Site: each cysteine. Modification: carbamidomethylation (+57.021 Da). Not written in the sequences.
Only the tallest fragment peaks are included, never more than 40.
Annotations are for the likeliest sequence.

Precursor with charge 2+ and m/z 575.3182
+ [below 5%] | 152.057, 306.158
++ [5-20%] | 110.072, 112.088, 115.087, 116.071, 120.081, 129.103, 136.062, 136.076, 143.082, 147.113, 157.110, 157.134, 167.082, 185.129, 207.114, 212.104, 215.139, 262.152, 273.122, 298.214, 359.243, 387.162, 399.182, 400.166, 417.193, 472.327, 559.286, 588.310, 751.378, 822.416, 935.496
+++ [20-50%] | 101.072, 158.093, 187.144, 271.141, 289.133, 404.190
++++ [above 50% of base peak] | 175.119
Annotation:
  175.119 y_1 +R
  588.310 y_6
  751.378 y_7 +Y
  822.416 y_8 +A
  935.496 y_9 +L
  215.139 b_2 +TI
  157.110 y_1-18
  158.093 y_1-17
  187.144 a_2
  298.214 int ILA
  112.088 imm(R-17)
  136.076 imm(Y)
Candidate sequences:
1. TILAYPASTGR (0.99)
PTMs: none
Elemental formula: C51H84N14O16
Theoretical neutral mass: 1148.6190 Da
Mass error: +2.5 ppm
Explained intensity: 44%
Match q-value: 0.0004
Protein match: Mitochondrial peroxiredoxin PRX1 (rhd, Q7S4F4)
Location: 149-159
Taxon: Neurospora crassa
Neutral mass: 1148.622 Da
Stretches of unproven order: T1-I2, P6-G10

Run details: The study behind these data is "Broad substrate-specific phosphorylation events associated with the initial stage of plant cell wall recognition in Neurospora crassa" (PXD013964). Taxon: Neurospora crassa. The sample: strain: FGSC 2489; genotype: wild type; medium: Vogel's salts, pre-grown on 2% sucrose; treatment: D-xylose; dose: 2 mM; time: 2 minute; extract: IMAC phosphopeptide enrichment. The proteins were cleaved with trypsin. Instrument used: Q Exactive.